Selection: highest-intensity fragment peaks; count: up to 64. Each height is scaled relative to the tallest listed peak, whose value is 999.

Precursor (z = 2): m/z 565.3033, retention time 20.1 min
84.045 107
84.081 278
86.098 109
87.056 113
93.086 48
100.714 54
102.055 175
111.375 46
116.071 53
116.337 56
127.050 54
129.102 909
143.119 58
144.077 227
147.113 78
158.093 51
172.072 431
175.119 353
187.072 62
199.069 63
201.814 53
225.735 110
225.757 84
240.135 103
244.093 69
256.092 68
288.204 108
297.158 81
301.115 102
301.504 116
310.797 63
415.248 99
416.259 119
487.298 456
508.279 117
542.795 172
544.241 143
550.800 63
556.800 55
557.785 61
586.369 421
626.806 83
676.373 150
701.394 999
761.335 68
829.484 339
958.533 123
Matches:
1. [Carbamidomethyl]-GGEKDVAQIR - 0.90
Modified residues: carbamidomethylation on the N-terminus
Theoretical neutral mass: 1128.5887 Da
Species: Streptomyces peucetius
Precursor neutral mass: 1128.592 Da
Stretches of unproven order: none
What each peak is: [(84.045, "imm(E-H2O)"), (84.081, "imm(K-NH3)"), (86.098, "imm(L/I)"), (87.056, "a1"), (102.055, "imm(E)"), (144.077, "a2"), (158.093, "y1-NH3"), (172.072, "b2"), (175.119, "y1"), (187.072, "internal GE"), (288.204, "y2"), (301.115, "b3"), (415.248, "y7++"), (416.259, "y3"), (487.298, "y4"), (508.279, "y9++"), (544.241, "b5"), (586.369, "y5"), (701.394, "y6"), (829.484, "y7"), (958.533, "y8")]

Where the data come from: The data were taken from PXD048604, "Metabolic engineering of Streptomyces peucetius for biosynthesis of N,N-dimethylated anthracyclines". The analysed material came from Streptomyces peucetius subsp. caesius. The proteins had been digested by trypsin. Mass spectrometer Q Exactive HF, fragmentation HCD.